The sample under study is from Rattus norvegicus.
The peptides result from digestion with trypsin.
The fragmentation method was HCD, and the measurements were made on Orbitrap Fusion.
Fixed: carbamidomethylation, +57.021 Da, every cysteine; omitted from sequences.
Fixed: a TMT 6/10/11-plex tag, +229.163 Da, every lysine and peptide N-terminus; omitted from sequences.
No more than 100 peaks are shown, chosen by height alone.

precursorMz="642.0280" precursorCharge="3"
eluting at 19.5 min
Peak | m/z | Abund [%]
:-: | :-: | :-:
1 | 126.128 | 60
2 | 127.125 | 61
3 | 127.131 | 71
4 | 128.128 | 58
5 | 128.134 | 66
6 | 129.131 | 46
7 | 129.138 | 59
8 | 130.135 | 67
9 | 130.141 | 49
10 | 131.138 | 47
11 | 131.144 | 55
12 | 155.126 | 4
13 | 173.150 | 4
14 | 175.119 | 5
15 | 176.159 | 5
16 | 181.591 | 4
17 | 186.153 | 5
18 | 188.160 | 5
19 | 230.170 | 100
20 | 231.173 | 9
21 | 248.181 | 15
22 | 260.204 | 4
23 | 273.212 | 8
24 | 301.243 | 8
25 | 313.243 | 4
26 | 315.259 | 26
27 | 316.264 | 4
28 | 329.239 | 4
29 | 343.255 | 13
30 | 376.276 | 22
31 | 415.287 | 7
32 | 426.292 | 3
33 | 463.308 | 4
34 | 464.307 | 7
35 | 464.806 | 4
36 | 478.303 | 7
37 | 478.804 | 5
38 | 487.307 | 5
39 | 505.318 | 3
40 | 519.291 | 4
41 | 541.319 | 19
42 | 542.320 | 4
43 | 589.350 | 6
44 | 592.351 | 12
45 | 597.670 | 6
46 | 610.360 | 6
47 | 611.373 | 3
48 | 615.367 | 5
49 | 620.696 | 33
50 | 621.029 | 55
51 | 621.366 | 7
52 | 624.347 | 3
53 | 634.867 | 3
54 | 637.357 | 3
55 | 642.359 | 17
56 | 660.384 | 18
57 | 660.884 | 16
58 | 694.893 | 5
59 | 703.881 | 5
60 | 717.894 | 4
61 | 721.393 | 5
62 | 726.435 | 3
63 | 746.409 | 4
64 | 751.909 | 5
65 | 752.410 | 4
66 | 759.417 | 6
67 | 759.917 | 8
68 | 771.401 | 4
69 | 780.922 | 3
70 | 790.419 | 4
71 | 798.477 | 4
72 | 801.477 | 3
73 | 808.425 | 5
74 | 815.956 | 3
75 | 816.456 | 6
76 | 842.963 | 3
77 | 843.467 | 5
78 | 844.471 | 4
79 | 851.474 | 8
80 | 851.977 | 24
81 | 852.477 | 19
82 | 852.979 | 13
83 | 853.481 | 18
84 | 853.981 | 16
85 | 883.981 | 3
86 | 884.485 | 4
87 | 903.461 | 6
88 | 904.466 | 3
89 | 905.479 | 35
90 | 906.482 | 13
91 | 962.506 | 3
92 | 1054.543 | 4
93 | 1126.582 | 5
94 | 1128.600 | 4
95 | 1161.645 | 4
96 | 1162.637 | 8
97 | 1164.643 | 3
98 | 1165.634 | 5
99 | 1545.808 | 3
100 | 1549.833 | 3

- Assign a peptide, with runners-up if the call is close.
  LM[Oxidation]DGKPSESEK
How sure: 99%
Next best: none in contention

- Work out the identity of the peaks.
  126.128: reporter ion; 127.125: reporter ion; 127.131: reporter ion; 128.128: reporter ion; 128.134: reporter ion; 129.131: reporter ion; 129.138: reporter ion; 130.135: reporter ion; 130.141: reporter ion; 131.138: reporter ion; 131.144: reporter ion; 230.170: cleaved tag; 231.173: cleaved tag 13C; 315.259: a1; 316.264: a1 13C; 343.255: b1; 376.276: y1; 426.292: b2-CH4SO; 487.307: y2-H2O; 505.318: y2; 541.319: b3-CH4SO; 542.320: b3-CH4SO 13C; 592.351: y3; 620.696: prec-CH4SO³⁺; 621.029: prec-CH4SO³⁺ 13C; 621.366: prec-CH4SO³⁺ 13C2; 660.384: y8²⁺; 660.884: y8²⁺ 13C; 717.894: y9²⁺; 721.393: y4; 790.419: y5-H2O; 808.425: y5; 905.479: y6; 906.482: y6 13C